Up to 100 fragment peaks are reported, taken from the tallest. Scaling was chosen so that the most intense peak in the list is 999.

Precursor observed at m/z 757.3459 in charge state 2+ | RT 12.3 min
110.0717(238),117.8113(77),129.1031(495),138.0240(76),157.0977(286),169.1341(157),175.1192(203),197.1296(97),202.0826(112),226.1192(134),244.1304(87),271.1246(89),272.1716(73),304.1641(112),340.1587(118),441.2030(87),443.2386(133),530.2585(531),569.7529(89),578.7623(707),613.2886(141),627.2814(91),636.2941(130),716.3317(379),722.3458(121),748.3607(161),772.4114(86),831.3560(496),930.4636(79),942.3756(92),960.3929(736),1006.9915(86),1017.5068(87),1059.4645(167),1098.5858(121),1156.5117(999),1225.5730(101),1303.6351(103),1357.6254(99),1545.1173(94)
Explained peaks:
y1+	175.1192
y2+	304.1641
y4+	530.2585
y6+	716.3317
y7+	831.3560
y8+	960.3929
y9+	1059.4645
y10+	1156.5117
y10++	578.7623
b2+	157.0977
b3+	244.1304
y8-H2O+	942.3756
y10-H2O++	569.7529
b3-H2O+	226.1192
b4-H2O+	340.1587
a2+	129.1031
internal PV-CO	169.1341
internal PV	197.1296
internal SN	202.0826
internal PVED	441.2030
Putative peptide: GVSNPVEDGEPEER, 0.99
Molecular formula: C61H96N18O27
Monoisotopic mass: 1512.6692 Da
Precursor error: +5.3 ppm
Bond coverage: 10 of 13
Protein: RNA polymerase sigma factor 54 interaction domain protein (DEACI_2528, A0A8S0WPQ9)
Position in protein: 516-529
Protein's organism: Acididesulfobacillus acetoxydans
Order not fixed by the main ion series: G1-V2, G9-E10, P11-E12

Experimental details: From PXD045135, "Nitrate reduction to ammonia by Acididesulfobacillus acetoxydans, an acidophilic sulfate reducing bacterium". Origin (species): Acididesulfobacillus acetoxydans. Sample conditions: strain: DSM 29876; material: cells; medium: anoxic basal medium with glycerol and yeast extract; time: mid-exponential phase; treatment: nitrate as electron acceptor (20 mM nitrate). Digestion protease: trypsin. The peptide ions were fragmented by HCD; the mass spectrometer was Orbitrap Exploris 480.